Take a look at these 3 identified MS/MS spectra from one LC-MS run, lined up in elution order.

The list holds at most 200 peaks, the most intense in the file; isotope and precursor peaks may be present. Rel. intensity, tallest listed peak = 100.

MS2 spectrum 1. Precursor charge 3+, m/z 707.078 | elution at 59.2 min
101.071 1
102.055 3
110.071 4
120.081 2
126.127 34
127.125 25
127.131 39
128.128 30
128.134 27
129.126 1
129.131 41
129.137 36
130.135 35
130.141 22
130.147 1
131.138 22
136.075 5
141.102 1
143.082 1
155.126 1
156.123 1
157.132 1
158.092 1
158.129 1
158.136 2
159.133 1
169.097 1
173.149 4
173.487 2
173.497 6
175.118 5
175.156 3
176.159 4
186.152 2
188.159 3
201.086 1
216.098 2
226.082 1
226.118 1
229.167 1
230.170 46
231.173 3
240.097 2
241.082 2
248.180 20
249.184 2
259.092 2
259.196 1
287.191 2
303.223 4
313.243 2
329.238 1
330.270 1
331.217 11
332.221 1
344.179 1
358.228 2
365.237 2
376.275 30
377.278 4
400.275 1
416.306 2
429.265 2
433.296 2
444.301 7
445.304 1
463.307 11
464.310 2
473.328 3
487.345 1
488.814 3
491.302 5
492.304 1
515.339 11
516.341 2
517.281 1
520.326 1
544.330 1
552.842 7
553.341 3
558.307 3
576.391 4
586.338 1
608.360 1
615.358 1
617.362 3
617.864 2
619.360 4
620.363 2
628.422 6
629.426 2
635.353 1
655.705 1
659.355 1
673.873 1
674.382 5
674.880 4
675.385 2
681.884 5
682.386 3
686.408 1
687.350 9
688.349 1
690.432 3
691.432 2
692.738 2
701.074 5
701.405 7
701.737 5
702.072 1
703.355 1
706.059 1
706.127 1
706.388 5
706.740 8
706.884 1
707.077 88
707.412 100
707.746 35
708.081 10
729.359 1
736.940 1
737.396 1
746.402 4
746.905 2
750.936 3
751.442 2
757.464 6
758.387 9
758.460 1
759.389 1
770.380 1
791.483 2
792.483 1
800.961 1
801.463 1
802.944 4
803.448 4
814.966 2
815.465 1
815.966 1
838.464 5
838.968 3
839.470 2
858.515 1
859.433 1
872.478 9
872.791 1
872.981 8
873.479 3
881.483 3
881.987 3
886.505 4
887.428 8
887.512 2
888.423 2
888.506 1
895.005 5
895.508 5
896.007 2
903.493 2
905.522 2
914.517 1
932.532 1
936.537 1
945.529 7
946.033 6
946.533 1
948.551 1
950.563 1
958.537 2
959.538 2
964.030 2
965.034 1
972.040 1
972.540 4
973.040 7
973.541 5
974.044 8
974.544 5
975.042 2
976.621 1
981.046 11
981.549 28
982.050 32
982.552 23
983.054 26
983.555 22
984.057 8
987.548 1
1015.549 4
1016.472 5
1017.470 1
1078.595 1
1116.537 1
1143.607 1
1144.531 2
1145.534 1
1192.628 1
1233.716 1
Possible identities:
* [TMT6plex]-TLALEEEQK[TMT6plex]QDK[TMT6plex] - 0.99
Modifications: a TMT 6/10/11-plex tag on the N-terminus, a TMT 6/10/11-plex tag on K9 and a TMT 6/10/11-plex tag on K12; Order not fixed by the main ion series: none
Ions assigned:
m/z 101.07: imm(Q)
m/z 102.06: imm(E)
m/z 126.13: reporter ion
m/z 127.13: reporter ion
m/z 127.13: reporter ion
m/z 128.13: reporter ion
m/z 128.13: reporter ion
m/z 129.13: reporter ion
m/z 129.13: reporter ion
m/z 129.14: reporter ion
m/z 130.14: reporter ion
m/z 130.14: reporter ion
m/z 130.15: reporter ion
m/z 131.14: reporter ion
m/z 230.17: intact tag
m/z 231.17: intact tag iso1
m/z 303.22: a1
m/z 331.22: b1
m/z 332.22: b1 iso1
m/z 376.28: y1
m/z 377.28: y1 iso1
m/z 416.31: a2
m/z 444.30: b2
m/z 445.30: b2 iso1
m/z 487.35: a3
m/z 488.81: y4^2+
m/z 491.30: y2
m/z 492.30: y2 iso1
m/z 515.34: b3
m/z 516.34: b3 iso1
m/z 544.33: y5-17^2+
m/z 552.84: y5^2+
m/z 553.34: y5^2+ iso1
m/z 608.36: y6-18^2+
m/z 617.36: y6^2+
m/z 617.86: y6^2+ iso1
m/z 619.36: y3
m/z 620.36: y3 iso1
m/z 628.42: b4
m/z 629.43: b4 iso1
m/z 681.88: y7^2+
m/z 682.39: y7^2+ iso1
m/z 701.07: prec-18^3+
m/z 701.41: prec-17^3+
m/z 701.74: prec-17^3+ iso1
m/z 702.07: prec-17^3+ iso2
m/z 707.08: prec^3+
m/z 707.41: prec^3+ iso1
m/z 707.75: prec^3+ iso2
m/z 708.08: prec^3+ iso3
m/z 737.40: y8-18^2+
m/z 746.40: y8^2+
m/z 746.91: y8^2+ iso1
m/z 750.94: b9^2+
m/z 751.44: b9^2+ iso1
m/z 757.46: b5
m/z 802.94: y9^2+
m/z 803.45: y9^2+ iso1
m/z 814.97: b10^2+
m/z 815.47: b10^2+ iso1
m/z 815.97: b10^2+ iso2
m/z 838.46: y10^2+
m/z 838.97: y10^2+ iso1
m/z 839.47: y10^2+ iso2
m/z 858.52: a6
m/z 872.48: b11^2+
m/z 872.98: b11^2+ iso1
m/z 873.48: b11^2+ iso2
m/z 886.51: b6
m/z 887.51: b6 iso1
m/z 895.01: y11^2+
m/z 895.51: y11^2+ iso1
m/z 896.01: y11^2+ iso2
m/z 976.62: y4
m/z 987.55: a7
m/z 1015.55: b7
m/z 1143.61: b8
m/z 1233.72: y6
Likely co-fragmented peptide: [TMT6plex]-QAEEAEEQANTNLSK[TMT6plex] (3+, m/z 707.37): b2 429.27, y2 463.31, b3 558.31, y3 576.39, b4 687.35, y4 690.43, b5 758.39, y5 791.48, b6 887.43, y6 905.52, b7 1016.47, b8 1144.53

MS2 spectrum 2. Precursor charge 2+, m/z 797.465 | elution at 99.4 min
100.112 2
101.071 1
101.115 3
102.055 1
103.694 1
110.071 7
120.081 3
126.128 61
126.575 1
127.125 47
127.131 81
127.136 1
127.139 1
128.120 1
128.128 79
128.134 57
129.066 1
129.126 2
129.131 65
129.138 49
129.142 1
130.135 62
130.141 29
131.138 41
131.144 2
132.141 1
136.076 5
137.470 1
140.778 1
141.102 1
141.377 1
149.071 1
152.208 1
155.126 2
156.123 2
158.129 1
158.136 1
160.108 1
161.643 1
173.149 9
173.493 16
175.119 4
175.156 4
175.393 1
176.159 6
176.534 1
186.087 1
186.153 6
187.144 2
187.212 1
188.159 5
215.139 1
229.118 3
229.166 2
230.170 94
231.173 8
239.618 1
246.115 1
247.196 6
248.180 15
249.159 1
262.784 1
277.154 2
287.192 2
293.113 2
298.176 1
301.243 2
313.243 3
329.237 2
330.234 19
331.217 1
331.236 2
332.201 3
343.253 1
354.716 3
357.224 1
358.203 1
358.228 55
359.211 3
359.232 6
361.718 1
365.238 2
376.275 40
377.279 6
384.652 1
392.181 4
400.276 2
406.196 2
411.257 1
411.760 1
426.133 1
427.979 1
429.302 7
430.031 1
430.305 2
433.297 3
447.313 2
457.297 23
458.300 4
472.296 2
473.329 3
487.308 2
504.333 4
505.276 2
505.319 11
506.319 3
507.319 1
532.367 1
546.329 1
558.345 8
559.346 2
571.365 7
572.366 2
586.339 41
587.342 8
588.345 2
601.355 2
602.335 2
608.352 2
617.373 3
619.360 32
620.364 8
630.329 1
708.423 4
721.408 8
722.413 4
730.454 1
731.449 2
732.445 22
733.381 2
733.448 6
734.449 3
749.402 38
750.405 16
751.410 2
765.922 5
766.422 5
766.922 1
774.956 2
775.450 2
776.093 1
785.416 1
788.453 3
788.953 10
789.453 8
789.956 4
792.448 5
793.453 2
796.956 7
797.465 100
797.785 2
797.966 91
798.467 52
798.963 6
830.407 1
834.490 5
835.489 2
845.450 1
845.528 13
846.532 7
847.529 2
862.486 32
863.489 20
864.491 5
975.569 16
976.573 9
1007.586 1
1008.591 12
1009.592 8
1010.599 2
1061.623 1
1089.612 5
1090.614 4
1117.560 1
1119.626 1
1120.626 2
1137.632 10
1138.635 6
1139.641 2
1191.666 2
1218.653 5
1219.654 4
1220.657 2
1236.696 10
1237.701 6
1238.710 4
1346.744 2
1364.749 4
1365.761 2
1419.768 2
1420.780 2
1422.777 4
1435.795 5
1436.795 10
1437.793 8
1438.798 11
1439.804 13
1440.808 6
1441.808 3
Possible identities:
* [TMT6plex]-QVEYLINEK[TMT6plex] - 0.99
Modifications: a TMT 6/10/11-plex tag on the N-terminus and a TMT 6/10/11-plex tag on K9; Order not fixed by the main ion series: none
Ions assigned:
m/z 101.07: imm(Q)
m/z 102.06: imm(E)
m/z 126.13: reporter ion
m/z 127.13: reporter ion
m/z 127.13: reporter ion
m/z 127.14: reporter ion
m/z 127.14: reporter ion
m/z 128.13: reporter ion
m/z 128.13: reporter ion
m/z 129.13: reporter ion
m/z 129.13: reporter ion
m/z 129.14: reporter ion
m/z 129.14: reporter ion
m/z 130.14: reporter ion
m/z 130.14: reporter ion
m/z 131.14: reporter ion
m/z 131.14: reporter ion
m/z 132.14: reporter ion iso1
m/z 136.08: imm(Y)
m/z 229.12: VE internal
m/z 230.17: intact tag
m/z 231.17: intact tag iso1
m/z 249.16: YL-28 internal
m/z 277.15: YL internal
m/z 293.11: EY internal
m/z 330.23: a1
m/z 331.24: a1 iso1
m/z 358.23: b1
m/z 359.23: b1 iso1
m/z 376.28: y1
m/z 377.28: y1 iso1
m/z 392.18: VEY internal
m/z 406.20: EYL internal
m/z 429.30: a2
m/z 430.31: a2 iso1
m/z 457.30: b2
m/z 458.30: b2 iso1
m/z 487.31: y2-18
m/z 505.32: y2
m/z 506.32: y2 iso1
m/z 507.32: y2 iso2
m/z 558.35: a3
m/z 559.35: a3 iso1
m/z 586.34: b3
m/z 587.34: b3 iso1
m/z 588.35: b3 iso2
m/z 601.36: y3-18
m/z 602.34: y3-17
m/z 619.36: y3
m/z 620.36: y3 iso1
m/z 721.41: a4
m/z 722.41: a4 iso1
m/z 732.45: y4
m/z 733.45: y4 iso1
m/z 734.45: y4 iso2
m/z 749.40: b4
m/z 750.41: b4 iso1
m/z 751.41: b4 iso2
m/z 788.45: prec-18^2+
m/z 788.95: prec-17^2+
m/z 789.45: prec-17^2+ iso1
m/z 789.96: prec-17^2+ iso2
m/z 797.47: prec^2+
m/z 797.97: prec^2+ iso1
m/z 798.47: prec^2+ iso2
m/z 798.96: prec^2+ iso3
m/z 834.49: a5
m/z 835.49: a5 iso1
m/z 845.53: y5
m/z 846.53: y5 iso1
m/z 847.53: y5 iso2
m/z 862.49: b5
m/z 863.49: b5 iso1
m/z 864.49: b5 iso2
m/z 975.57: b6
m/z 976.57: b6 iso1
m/z 1008.59: y6
m/z 1009.59: y6 iso1
m/z 1010.60: y6 iso2
m/z 1061.62: a7
m/z 1089.61: b7
m/z 1090.61: b7 iso1
m/z 1119.63: y7-18
m/z 1137.63: y7
m/z 1138.64: y7 iso1
m/z 1139.64: y7 iso2
m/z 1218.65: b8
m/z 1219.65: b8 iso1
m/z 1220.66: b8 iso2
m/z 1236.70: y8
m/z 1237.70: y8 iso1
m/z 1238.71: y8 iso2

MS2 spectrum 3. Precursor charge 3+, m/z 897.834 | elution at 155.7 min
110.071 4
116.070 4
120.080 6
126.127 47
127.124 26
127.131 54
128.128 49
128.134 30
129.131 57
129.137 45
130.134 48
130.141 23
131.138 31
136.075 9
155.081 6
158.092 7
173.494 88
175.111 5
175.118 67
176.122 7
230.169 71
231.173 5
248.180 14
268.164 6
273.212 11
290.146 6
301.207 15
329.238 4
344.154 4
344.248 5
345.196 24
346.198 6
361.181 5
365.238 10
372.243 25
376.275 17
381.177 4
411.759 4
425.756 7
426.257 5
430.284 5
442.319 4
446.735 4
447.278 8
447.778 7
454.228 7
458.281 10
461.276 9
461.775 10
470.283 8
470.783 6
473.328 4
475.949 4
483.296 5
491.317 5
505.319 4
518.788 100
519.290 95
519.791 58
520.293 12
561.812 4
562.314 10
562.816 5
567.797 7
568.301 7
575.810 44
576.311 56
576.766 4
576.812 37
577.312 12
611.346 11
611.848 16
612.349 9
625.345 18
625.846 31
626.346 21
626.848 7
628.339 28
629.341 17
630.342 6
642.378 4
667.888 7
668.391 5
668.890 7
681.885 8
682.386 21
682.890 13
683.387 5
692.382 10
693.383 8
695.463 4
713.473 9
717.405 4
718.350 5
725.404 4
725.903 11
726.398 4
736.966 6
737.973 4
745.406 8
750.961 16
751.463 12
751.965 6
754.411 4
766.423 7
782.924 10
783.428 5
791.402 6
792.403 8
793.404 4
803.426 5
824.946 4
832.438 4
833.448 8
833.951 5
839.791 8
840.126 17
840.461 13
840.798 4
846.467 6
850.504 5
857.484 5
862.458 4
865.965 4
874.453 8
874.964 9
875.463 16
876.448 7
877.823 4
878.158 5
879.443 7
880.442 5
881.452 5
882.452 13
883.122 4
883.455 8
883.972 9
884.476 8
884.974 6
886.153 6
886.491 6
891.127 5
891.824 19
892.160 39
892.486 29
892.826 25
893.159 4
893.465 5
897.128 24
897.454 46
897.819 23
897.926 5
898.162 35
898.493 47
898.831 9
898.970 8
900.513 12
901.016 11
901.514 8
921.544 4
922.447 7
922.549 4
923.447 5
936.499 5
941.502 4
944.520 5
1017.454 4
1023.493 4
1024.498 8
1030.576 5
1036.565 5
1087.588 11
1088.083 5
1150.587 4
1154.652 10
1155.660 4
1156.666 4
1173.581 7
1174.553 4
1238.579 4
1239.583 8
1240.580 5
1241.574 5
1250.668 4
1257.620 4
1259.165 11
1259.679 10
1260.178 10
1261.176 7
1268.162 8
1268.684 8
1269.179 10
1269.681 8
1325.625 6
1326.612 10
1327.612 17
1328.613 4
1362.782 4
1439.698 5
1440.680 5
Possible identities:
* [TMT6plex]-AAFPEATIIK[TMT6plex]PSDIFGREDR - 0.90
Modifications: a TMT 6/10/11-plex tag on the N-terminus and a TMT 6/10/11-plex tag on K10; Order not fixed by the main ion series: F3-E5, A6-I8, I9-K10, P11-D13, I14-E18
Ions assigned:
m/z 120.08: imm(F)
m/z 126.13: reporter ion
m/z 127.12: reporter ion
m/z 127.13: reporter ion
m/z 128.13: reporter ion
m/z 128.13: reporter ion
m/z 129.13: reporter ion
m/z 129.14: reporter ion
m/z 130.13: reporter ion
m/z 130.14: reporter ion
m/z 131.14: reporter ion
m/z 158.09: y1-17
m/z 175.12: y1
m/z 176.12: y1 iso1
m/z 230.17: intact tag
m/z 231.17: intact tag iso1
m/z 273.21: a1
m/z 290.15: y2
m/z 301.21: b1
m/z 344.25: a2
m/z 372.24: b2
m/z 446.74: y7^2+
m/z 491.32: a3
m/z 745.41: b5
m/z 750.96: b10^2+
m/z 751.46: b10^2+ iso1
m/z 751.97: b10^2+ iso2
m/z 874.45: y7-18
m/z 891.82: prec-18^3+
m/z 892.16: prec-17^3+
m/z 900.51: b13^2+
m/z 901.02: b13^2+ iso1
m/z 901.51: b13^2+ iso2
m/z 1030.58: b8
m/z 1174.55: y10-17
m/z 1250.67: b19-17^2+

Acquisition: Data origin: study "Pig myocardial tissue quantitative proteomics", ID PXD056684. Source species: Sus scrofa domesticus. The study asks how low cumulative doses of doxorubicin affect the myocardium of pigs with pre-existing left ventricular pressure overload from aortic banding. Sixteen pigs were split into control, doxorubicin, banding and banding plus doxorubicin groups, and the heart tissue was analysed by TMT10plex quantitative proteomics, with groups mixed within each multiplex run. Experimental condition: strain: Large White; material: myocardial tissue. The protease used was trypsin. MS/MS on Orbitrap Fusion, fragmentation by HCD.